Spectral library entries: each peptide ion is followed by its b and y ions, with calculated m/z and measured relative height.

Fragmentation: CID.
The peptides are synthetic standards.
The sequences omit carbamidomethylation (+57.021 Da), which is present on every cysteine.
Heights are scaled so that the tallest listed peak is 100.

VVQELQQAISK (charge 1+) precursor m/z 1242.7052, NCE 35
productMz 347.229 i 1 assignment y3
productMz 418.266 i 5 assignment y4
productMz 456.245 i 11 assignment b4
productMz 546.325 i 17 assignment y5
productMz 569.329 i 26 assignment b5
productMz 674.383 i 18 assignment y6
productMz 697.388 i 20 assignment b6
productMz 787.467 i 26 assignment y7
productMz 825.446 i 30 assignment b7
productMz 896.484 i 100 assignment b8
productMz 916.510 i 14 assignment y8
productMz 1009.568 i 44 assignment b9
productMz 1044.568 i 14 assignment y9
productMz 1096.600 i 11 assignment b10
productMz 1143.637 i 3 assignment y10

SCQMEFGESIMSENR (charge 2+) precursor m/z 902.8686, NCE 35
productMz 289.162 i 7 assignment y2
productMz 376.129 i 24 assignment b3
productMz 418.204 i 15 assignment y3
productMz 483.221 i 11 assignment y8(2+)
productMz 505.237 i 50 assignment y4
productMz 507.169 i 12 assignment b4
productMz 585.266 i 12 assignment y10(2+)
productMz 636.212 i 96 assignment b5
productMz 636.277 i 96 assignment y5
productMz 649.788 i 13 assignment y11(2+)
productMz 715.308 i 29 assignment y12(2+)
productMz 749.361 i 31 assignment y6
productMz 779.337 i 40 assignment y13(2+)
productMz 783.280 i 30 assignment b6
productMz 836.393 i 82 assignment y7
productMz 840.302 i 50 assignment b7
productMz 859.353 i 74 assignment y14(2+)
productMz 965.436 i 23 assignment y8
productMz 969.344 i 28 assignment b8
productMz 1022.457 i 90 assignment y9
productMz 1056.376 i 21 assignment b9
productMz 1169.460 i 100 assignment b10
productMz 1169.526 i 100 assignment y10
productMz 1298.568 i 23 assignment y11
productMz 1300.501 i 30 assignment b11
productMz 1387.533 i 3 assignment b12
productMz 1429.609 i 18 assignment y12
productMz 1516.575 i 6 assignment b13
productMz 1557.667 i 3 assignment y13
productMz 1630.618 i 11 assignment b14
productMz 1717.698 i 1 assignment y14

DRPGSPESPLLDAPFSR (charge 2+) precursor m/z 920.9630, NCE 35
productMz 262.151 i 1 assignment y2
productMz 272.135 i 1 assignment b2
productMz 369.188 i 1 assignment b3
productMz 409.219 i 1 assignment y3
productMz 413.688 i 1 assignment b8(2+)
productMz 426.210 i 1 assignment b4
productMz 462.215 i 1 assignment b9(2+)
productMz 506.272 i 4 assignment y4
productMz 508.282 i 1 assignment y9(2+)
productMz 513.242 i 1 assignment b5
productMz 575.299 i 1 assignment b11(2+)
productMz 577.309 i 100 assignment y5
productMz 610.294 i 1 assignment b6
productMz 616.320 i 1 assignment y11(2+)
productMz 632.812 i 1 assignment b12(2+)
productMz 664.846 i 1 assignment y12(2+)
productMz 668.331 i 1 assignment b13(2+)
productMz 692.336 i 3 assignment y6
productMz 708.362 i 1 assignment y13(2+)
productMz 716.857 i 1 assignment b14(2+)
productMz 739.337 i 9 assignment b7
productMz 785.399 i 4 assignment y15(2+)
productMz 790.391 i 1 assignment b15(2+)
productMz 805.420 i 1 assignment y7
productMz 826.369 i 2 assignment b8
productMz 833.907 i 1 assignment b16(2+)
productMz 923.422 i 1 assignment b9
productMz 1015.557 i 4 assignment y9
productMz 1036.506 i 1 assignment b10
productMz 1102.589 i 10 assignment y10
productMz 1149.590 i 18 assignment b11
productMz 1231.632 i 1 assignment y11
productMz 1264.617 i 83 assignment b12
productMz 1328.684 i 5 assignment y12
productMz 1335.654 i 5 assignment b13
productMz 1415.717 i 1 assignment y13
productMz 1432.707 i 1 assignment b14
productMz 1472.738 i 2 assignment y14
productMz 1569.791 i 7 assignment y15
productMz 1579.775 i 1 assignment b15
productMz 1666.807 i 1 assignment b16

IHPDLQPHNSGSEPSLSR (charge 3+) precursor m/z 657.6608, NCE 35
productMz 188.121 i 1 assignment y3(2+)
productMz 232.119 i 1 assignment b4(2+)
productMz 251.150 i 18 assignment b2
productMz 262.151 i 1 assignment y2
productMz 280.164 i 1 assignment y5(2+)
productMz 344.685 i 1 assignment y6(2+)
productMz 348.203 i 1 assignment b3
productMz 375.235 i 1 assignment y3
productMz 388.201 i 1 assignment y7(2+)
productMz 401.216 i 1 assignment b7(2+)
productMz 460.228 i 1 assignment y9(2+)
productMz 462.267 i 1 assignment y4
productMz 463.230 i 1 assignment b4
productMz 469.746 i 1 assignment b8(2+)
productMz 517.249 i 1 assignment y10(2+)
productMz 526.767 i 1 assignment b9(2+)
productMz 559.320 i 3 assignment y5
productMz 570.283 i 1 assignment b10(2+)
productMz 576.314 i 1 assignment b5
productMz 585.779 i 1 assignment y11(2+)
productMz 598.794 i 1 assignment b11(2+)
productMz 634.305 i 4 assignment y12(2+)
productMz 642.310 i 1 assignment b12(2+)
productMz 688.362 i 1 assignment y6
productMz 698.334 i 1 assignment y13(2+)
productMz 704.373 i 1 assignment b6
productMz 706.831 i 2 assignment b13(2+)
productMz 754.876 i 7 assignment y14(2+)
productMz 755.358 i 7 assignment b14(2+)
productMz 775.394 i 1 assignment y7
productMz 798.874 i 1 assignment b15(2+)
productMz 801.425 i 1 assignment b7
productMz 812.390 i 1 assignment y15(2+)
productMz 832.416 i 1 assignment y8
productMz 855.416 i 1 assignment b16(2+)
productMz 860.916 i 100 assignment y16(2+)
productMz 898.932 i 1 assignment b17(2+)
productMz 919.448 i 2 assignment y9
productMz 929.446 i 1 assignment y17(2+)
productMz 938.484 i 1 assignment b8
productMz 1033.491 i 2 assignment y10
productMz 1052.527 i 1 assignment b9
productMz 1139.559 i 1 assignment b10
productMz 1170.550 i 1 assignment y11
productMz 1196.581 i 1 assignment b11
productMz 1267.603 i 5 assignment y12
productMz 1395.661 i 1 assignment y13
productMz 1412.655 i 1 assignment b13
productMz 1509.708 i 1 assignment b14

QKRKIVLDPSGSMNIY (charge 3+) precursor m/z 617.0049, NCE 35
productMz 182.081 i 3 assignment y1
productMz 207.135 i 1 assignment b3(2+)
productMz 257.161 i 1 assignment b2
productMz 271.182 i 1 assignment b4(2+)
productMz 295.165 i 2 assignment y2
productMz 327.724 i 1 assignment b5(2+)
productMz 377.258 i 1 assignment b6(2+)
productMz 409.208 i 1 assignment y3
productMz 413.262 i 1 assignment b3
productMz 433.800 i 1 assignment b7(2+)
productMz 491.314 i 10 assignment b8(2+)
productMz 539.840 i 1 assignment b9(2+)
productMz 540.249 i 1 assignment y4
productMz 541.357 i 7 assignment b4
productMz 627.281 i 1 assignment y5
productMz 655.383 i 3 assignment b12(2+)
productMz 684.302 i 1 assignment y6
productMz 718.876 i 1 assignment y13(2+)
productMz 720.903 i 8 assignment b13(2+)
productMz 771.334 i 1 assignment y7
productMz 777.925 i 100 assignment b14(2+)
productMz 796.927 i 1 assignment y14(2+)
productMz 834.467 i 93 assignment b15(2+)
productMz 860.974 i 1 assignment y15(2+)
productMz 866.593 i 1 assignment b7
productMz 868.387 i 5 assignment y8
productMz 981.620 i 1 assignment b8
productMz 983.414 i 1 assignment y9
productMz 1096.498 i 1 assignment y10
productMz 1195.566 i 1 assignment y11

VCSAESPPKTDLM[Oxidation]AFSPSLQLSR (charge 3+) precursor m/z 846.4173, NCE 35
productMz 260.106 i 2 assignment b2
productMz 262.151 i 1 assignment y2
productMz 347.138 i 1 assignment b3
productMz 375.235 i 4 assignment y3
productMz 400.735 i 9 assignment y7(2+)
productMz 418.175 i 2 assignment b4
productMz 444.251 i 3 assignment y8(2+)
productMz 503.294 i 2 assignment y4
productMz 517.785 i 1 assignment y9(2+)
productMz 529.253 i 2 assignment b10(2+)
productMz 547.218 i 6 assignment b5
productMz 553.304 i 2 assignment y10(2+)
productMz 586.766 i 2 assignment b11(2+)
productMz 616.378 i 11 assignment y5
productMz 626.821 i 8 assignment y11(2+)
productMz 634.250 i 11 assignment b6
productMz 643.308 i 3 assignment b12(2+)
productMz 683.363 i 6 assignment y12(2+)
productMz 703.410 i 10 assignment y6
productMz 716.826 i 9 assignment b13(2+)
productMz 731.303 i 2 assignment b7
productMz 752.345 i 34 assignment b14(2+)
productMz 791.401 i 2 assignment y14(2+)
productMz 800.462 i 100 assignment y7
productMz 825.879 i 61 assignment b15(2+)
productMz 828.356 i 8 assignment b8
productMz 855.448 i 4 assignment y15(2+)
productMz 869.395 i 37 assignment b16(2+)
productMz 887.495 i 77 assignment y8
productMz 917.921 i 1 assignment b17(2+)
productMz 952.501 i 38 assignment y17(2+)
productMz 956.451 i 2 assignment b9
productMz 961.437 i 2 assignment b18(2+)
productMz 996.017 i 33 assignment y18(2+)
productMz 1017.979 i 8 assignment b19(2+)
productMz 1034.563 i 29 assignment y9
productMz 1057.498 i 1 assignment b10
productMz 1060.538 i 11 assignment y19(2+)
productMz 1082.008 i 6 assignment b20(2+)
productMz 1096.057 i 8 assignment y20(2+)
productMz 1105.600 i 21 assignment y10
productMz 1138.551 i 6 assignment b21(2+)
productMz 1139.573 i 37 assignment y21(2+)
productMz 1172.525 i 4 assignment b11
productMz 1182.067 i 2 assignment b22(2+)
productMz 1252.635 i 2 assignment y11
productMz 1285.609 i 6 assignment b12
productMz 1365.719 i 1 assignment y12
productMz 1432.645 i 4 assignment b13
productMz 1480.746 i 1 assignment y13
productMz 1503.682 i 2 assignment b14
productMz 1650.750 i 1 assignment b15
productMz 1737.782 i 2 assignment b16

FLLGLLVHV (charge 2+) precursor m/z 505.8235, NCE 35
productMz 234.152 i 5 assignment y4(2+)
productMz 255.145 i 5 assignment y2
productMz 261.160 i 56 assignment b2
productMz 319.205 i 1 assignment y6(2+)
productMz 354.214 i 11 assignment y3
productMz 374.244 i 17 assignment b3
productMz 375.747 i 9 assignment y7(2+)
productMz 431.265 i 7 assignment b4
productMz 432.289 i 6 assignment y8(2+)
productMz 447.284 i 56 assignment b8(2+)
productMz 467.298 i 25 assignment y4
productMz 544.349 i 12 assignment b5
productMz 580.382 i 6 assignment y5
productMz 637.403 i 43 assignment y6
productMz 657.433 i 9 assignment b6
productMz 750.487 i 100 assignment y7
productMz 756.502 i 4 assignment b7
productMz 863.571 i 2 assignment y8
productMz 893.561 i 5 assignment b8

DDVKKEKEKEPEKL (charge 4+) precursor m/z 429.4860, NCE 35
productMz 132.102 i 3 assignment y1
productMz 195.123 i 1 assignment y3(2+)
productMz 196.111 i 1 assignment b5(3+)
productMz 231.061 i 18 assignment b2
productMz 239.126 i 1 assignment b6(3+)
productMz 243.650 i 31 assignment y4(2+)
productMz 248.481 i 1 assignment y6(3+)
productMz 260.197 i 9 assignment y2
productMz 324.838 i 1 assignment b8(3+)
productMz 330.130 i 2 assignment b3
productMz 334.194 i 10 assignment y8(3+)
productMz 358.185 i 3 assignment b6(2+)
productMz 372.219 i 100 assignment y6(2+)
productMz 377.208 i 5 assignment y9(3+)
productMz 389.239 i 16 assignment y3
productMz 410.551 i 95 assignment b10(3+)
productMz 422.232 i 7 assignment b7(2+)
productMz 436.740 i 5 assignment y7(2+)
productMz 442.902 i 4 assignment b11(3+)
productMz 458.225 i 19 assignment b4
productMz 462.605 i 35 assignment y11(3+)
productMz 486.292 i 57 assignment y4
productMz 500.787 i 18 assignment y8(2+)
productMz 533.970 i 27 assignment y13(3+)
productMz 550.801 i 21 assignment b9(2+)
productMz 565.309 i 5 assignment y9(2+)
productMz 586.320 i 4 assignment b5
productMz 615.322 i 24 assignment b10(2+)
productMz 615.335 i 24 assignment y5
productMz 629.356 i 13 assignment y10(2+)
productMz 663.849 i 1 assignment b11(2+)
productMz 693.404 i 3 assignment y11(2+)
productMz 715.362 i 1 assignment b6
productMz 728.370 i 6 assignment b12(2+)
productMz 743.430 i 3 assignment y6
productMz 800.451 i 1 assignment y13(2+)
productMz 843.457 i 1 assignment b7
productMz 872.472 i 1 assignment y7
productMz 972.500 i 1 assignment b8
productMz 1000.567 i 1 assignment y8
productMz 1229.637 i 1 assignment b10

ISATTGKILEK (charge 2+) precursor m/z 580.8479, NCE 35
productMz 201.123 i 5 assignment b2
productMz 272.160 i 3 assignment b3
productMz 276.155 i 7 assignment y2
productMz 330.190 i 1 assignment b7(2+)
productMz 344.224 i 4 assignment y6(2+)
productMz 373.208 i 5 assignment b4
productMz 389.239 i 9 assignment y3
productMz 394.747 i 2 assignment y7(2+)
productMz 443.274 i 1 assignment b9(2+)
productMz 445.271 i 45 assignment y8(2+)
productMz 474.256 i 1 assignment b5
productMz 480.790 i 61 assignment y9(2+)
productMz 502.324 i 11 assignment y4
productMz 524.306 i 100 assignment y10(2+)
productMz 531.277 i 22 assignment b6
productMz 630.419 i 6 assignment y5
productMz 659.372 i 6 assignment b7
productMz 687.440 i 31 assignment y6
productMz 772.456 i 9 assignment b8
productMz 788.488 i 40 assignment y7
productMz 885.540 i 20 assignment b9
productMz 889.535 i 28 assignment y8
productMz 960.572 i 29 assignment y9
productMz 1014.583 i 28 assignment b10
productMz 1047.604 i 9 assignment y10

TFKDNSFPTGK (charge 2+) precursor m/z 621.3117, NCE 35
productMz 204.134 i 4 assignment y2
productMz 249.123 i 5 assignment b2
productMz 275.155 i 1 assignment y5(2+)
productMz 305.182 i 4 assignment y3
productMz 347.164 i 1 assignment b6(2+)
productMz 375.693 i 1 assignment y7(2+)
productMz 377.218 i 2 assignment b3
productMz 402.235 i 42 assignment y4
productMz 433.206 i 1 assignment y8(2+)
productMz 469.224 i 1 assignment b8(2+)
productMz 492.245 i 13 assignment b4
productMz 497.254 i 100 assignment y9(2+)
productMz 519.748 i 1 assignment b9(2+)
productMz 548.259 i 1 assignment b10(2+)
productMz 549.303 i 9 assignment y5
productMz 570.788 i 19 assignment y10(2+)
productMz 606.288 i 5 assignment b5
productMz 636.335 i 8 assignment y6
productMz 693.320 i 4 assignment b6
productMz 750.378 i 22 assignment y7
productMz 840.389 i 19 assignment b7
productMz 865.405 i 61 assignment y8
productMz 937.441 i 2 assignment b8
productMz 993.500 i 31 assignment y9
productMz 1038.489 i 4 assignment b9
productMz 1095.510 i 3 assignment b10
productMz 1140.568 i 1 assignment y10

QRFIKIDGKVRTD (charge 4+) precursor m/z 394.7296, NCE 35
productMz 134.045 i 3 assignment y1
productMz 143.087 i 1 assignment b2(2+)
productMz 196.100 i 1 assignment y3(2+)
productMz 206.790 i 1 assignment y5(3+)
productMz 225.143 i 1 assignment b5(3+)
productMz 235.092 i 1 assignment y2
productMz 245.635 i 2 assignment y4(2+)
productMz 262.838 i 1 assignment b6(3+)
productMz 264.140 i 1 assignment y7(3+)
productMz 273.163 i 1 assignment b4(2+)
productMz 285.167 i 2 assignment b2
productMz 301.180 i 1 assignment b7(3+)
productMz 301.835 i 2 assignment y8(3+)
productMz 309.682 i 2 assignment y5(2+)
productMz 337.211 i 4 assignment b5(2+)
productMz 338.193 i 100 assignment y6(2+)
productMz 344.533 i 1 assignment y9(3+)
productMz 362.885 i 4 assignment b9(3+)
productMz 391.194 i 1 assignment y3
productMz 431.250 i 1 assignment y11(3+)
productMz 432.235 i 2 assignment b3
productMz 451.266 i 84 assignment b7(2+)
productMz 452.248 i 13 assignment y8(2+)
productMz 479.777 i 1 assignment b8(2+)
productMz 481.625 i 2 assignment b12(3+)
productMz 483.284 i 1 assignment y12(3+)
productMz 490.262 i 22 assignment y4
productMz 516.296 i 6 assignment y9(2+)
productMz 543.825 i 9 assignment b9(2+)
productMz 545.319 i 10 assignment b4
productMz 618.357 i 1 assignment y5
productMz 646.372 i 1 assignment y11(2+)
productMz 673.414 i 1 assignment b5
productMz 675.378 i 2 assignment y6
productMz 786.498 i 1 assignment b6
productMz 790.405 i 1 assignment y7
productMz 901.525 i 1 assignment b7
productMz 903.489 i 1 assignment y8
productMz 958.547 i 1 assignment b8

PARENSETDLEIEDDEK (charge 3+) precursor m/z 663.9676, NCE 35
productMz 276.155 i 7 assignment y2
productMz 284.646 i 1 assignment b5(2+)
productMz 318.130 i 1 assignment y5(2+)
productMz 325.198 i 4 assignment b3
productMz 328.162 i 2 assignment b6(2+)
productMz 374.672 i 3 assignment y6(2+)
productMz 391.182 i 3 assignment y3
productMz 392.683 i 9 assignment b7(2+)
productMz 439.193 i 1 assignment y7(2+)
productMz 443.207 i 9 assignment b8(2+)
productMz 454.241 i 3 assignment b4
productMz 495.735 i 6 assignment y8(2+)
productMz 500.720 i 82 assignment b9(2+)
productMz 506.209 i 18 assignment y4
productMz 553.248 i 2 assignment y9(2+)
productMz 557.262 i 40 assignment b10(2+)
productMz 568.284 i 5 assignment b5
productMz 603.772 i 13 assignment y10(2+)
productMz 621.784 i 100 assignment b11(2+)
productMz 635.252 i 50 assignment y5
productMz 655.316 i 16 assignment b6
productMz 678.326 i 15 assignment b12(2+)
productMz 711.810 i 1 assignment y12(2+)
productMz 742.847 i 16 assignment b13(2+)
productMz 748.336 i 80 assignment y6
productMz 784.358 i 14 assignment b7
productMz 800.360 i 7 assignment b14(2+)
productMz 857.874 i 25 assignment b15(2+)
productMz 877.379 i 56 assignment y7
productMz 885.406 i 6 assignment b8
productMz 922.395 i 7 assignment b16(2+)
productMz 990.463 i 16 assignment y8
productMz 1000.433 i 13 assignment b9
productMz 1105.490 i 8 assignment y9
productMz 1113.517 i 5 assignment b10
productMz 1206.537 i 6 assignment y10
productMz 1242.560 i 4 assignment b11
productMz 1355.644 i 1 assignment b12

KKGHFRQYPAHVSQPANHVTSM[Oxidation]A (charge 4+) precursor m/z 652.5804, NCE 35
productMz 200.120 i 2 assignment b5(3+)
productMz 226.142 i 1 assignment b4(2+)
productMz 237.090 i 9 assignment y2
productMz 252.154 i 1 assignment b6(3+)
productMz 257.197 i 2 assignment b2
productMz 314.219 i 1 assignment b3
productMz 324.122 i 11 assignment y3
productMz 331.152 i 1 assignment y6(2+)
productMz 349.195 i 1 assignment b8(3+)
productMz 377.727 i 1 assignment b6(2+)
productMz 381.545 i 2 assignment b9(3+)
productMz 388.174 i 1 assignment y7(2+)
productMz 405.224 i 1 assignment b10(3+)
productMz 425.170 i 15 assignment y4
productMz 441.756 i 22 assignment b7(2+)
productMz 450.911 i 47 assignment b11(3+)
productMz 451.278 i 47 assignment b4
productMz 472.219 i 26 assignment y9(2+)
productMz 489.233 i 2 assignment y14(3+)
productMz 512.944 i 51 assignment b13(3+)
productMz 523.288 i 7 assignment b8(2+)
productMz 524.238 i 10 assignment y5
productMz 536.248 i 8 assignment y10(2+)
productMz 555.630 i 99 assignment b14(3+)
productMz 571.815 i 36 assignment b9(2+)
productMz 575.939 i 9 assignment y16(3+)
productMz 579.764 i 11 assignment y11(2+)
productMz 587.981 i 14 assignment b15(3+)
productMz 598.346 i 7 assignment b5
productMz 607.333 i 50 assignment b10(2+)
productMz 629.298 i 15 assignment y12(2+)
productMz 661.297 i 10 assignment y6
productMz 675.863 i 78 assignment b11(2+)
productMz 695.361 i 26 assignment b18(3+)
productMz 697.828 i 4 assignment y13(2+)
productMz 725.397 i 39 assignment b12(2+)
productMz 728.384 i 100 assignment b19(3+)
productMz 733.346 i 2 assignment y14(2+)
productMz 754.447 i 3 assignment b6
productMz 762.066 i 65 assignment b20(3+)
productMz 765.368 i 4 assignment y20(3+)
productMz 768.913 i 38 assignment b13(2+)
productMz 775.340 i 12 assignment y7
productMz 791.077 i 44 assignment b21(3+)
productMz 832.942 i 63 assignment b14(2+)
productMz 846.377 i 27 assignment y8
productMz 863.404 i 3 assignment y16(2+)
productMz 881.468 i 3 assignment b15(2+)
productMz 882.506 i 1 assignment b7
productMz 916.987 i 6 assignment b16(2+)
productMz 927.434 i 3 assignment y17(2+)
productMz 943.430 i 77 assignment y9
productMz 974.008 i 14 assignment b17(2+)
productMz 1005.484 i 2 assignment y18(2+)
productMz 1042.538 i 7 assignment b18(2+)
productMz 1045.569 i 3 assignment b8
productMz 1071.489 i 2 assignment y10
productMz 1092.072 i 2 assignment b19(2+)
productMz 1142.596 i 2 assignment b20(2+)
productMz 1142.622 i 2 assignment b9
productMz 1158.521 i 14 assignment y11
productMz 1213.659 i 1 assignment b10
productMz 1257.589 i 2 assignment y12
productMz 1259.630 i 1 assignment b22(2+)
productMz 1394.648 i 1 assignment y13
productMz 1562.738 i 1 assignment y15